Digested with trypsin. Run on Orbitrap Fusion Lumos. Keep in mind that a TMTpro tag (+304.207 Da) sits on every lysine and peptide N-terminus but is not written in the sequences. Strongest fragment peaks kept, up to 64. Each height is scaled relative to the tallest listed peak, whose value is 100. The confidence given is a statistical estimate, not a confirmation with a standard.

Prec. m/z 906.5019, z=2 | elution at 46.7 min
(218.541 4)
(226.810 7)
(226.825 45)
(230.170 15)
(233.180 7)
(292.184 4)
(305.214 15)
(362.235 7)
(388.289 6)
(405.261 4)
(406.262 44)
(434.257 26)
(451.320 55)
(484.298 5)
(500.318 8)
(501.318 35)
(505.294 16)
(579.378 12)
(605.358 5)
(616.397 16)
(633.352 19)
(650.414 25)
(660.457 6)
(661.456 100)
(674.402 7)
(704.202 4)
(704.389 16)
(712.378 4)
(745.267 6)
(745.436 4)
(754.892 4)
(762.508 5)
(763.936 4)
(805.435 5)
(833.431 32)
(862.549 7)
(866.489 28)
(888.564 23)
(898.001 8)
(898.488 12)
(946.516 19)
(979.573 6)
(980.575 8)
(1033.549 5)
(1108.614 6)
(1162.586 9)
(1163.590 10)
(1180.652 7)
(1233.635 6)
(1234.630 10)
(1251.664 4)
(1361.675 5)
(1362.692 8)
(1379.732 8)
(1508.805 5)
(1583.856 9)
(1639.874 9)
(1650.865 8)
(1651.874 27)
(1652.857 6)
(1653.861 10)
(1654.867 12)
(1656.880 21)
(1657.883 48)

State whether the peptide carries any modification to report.
Modifications to report: none.

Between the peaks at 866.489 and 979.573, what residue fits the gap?
The residue matching the gap of 113.084 is leucine or isoleucine (L/I), residue mass 113.084.

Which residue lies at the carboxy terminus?
Lysine, written K.

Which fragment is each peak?
ion	m/z
y1	451.320
y2	579.378
y3	650.414
y5	866.489
y6	979.573
y7	1108.614
b1	434.257
b2	505.294
b3	633.352
b4	704.389
b5	833.431
b6	946.516
b7	1033.549
b8	1162.586
b9	1233.635
b10	1361.675
a1	406.262
a3	605.358
a5	805.435
cleaved tag	305.214
b8 13C	1163.590

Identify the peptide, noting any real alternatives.
1. EAQAEISEAQK, firm

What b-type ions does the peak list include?
b1, b2, b3, b4, b5, b6, b7, b8, b9 and b10.

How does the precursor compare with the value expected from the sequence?
The mass error is -1.6 ppm, as the calculated m/z is 906.5034.

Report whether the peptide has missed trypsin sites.
None present.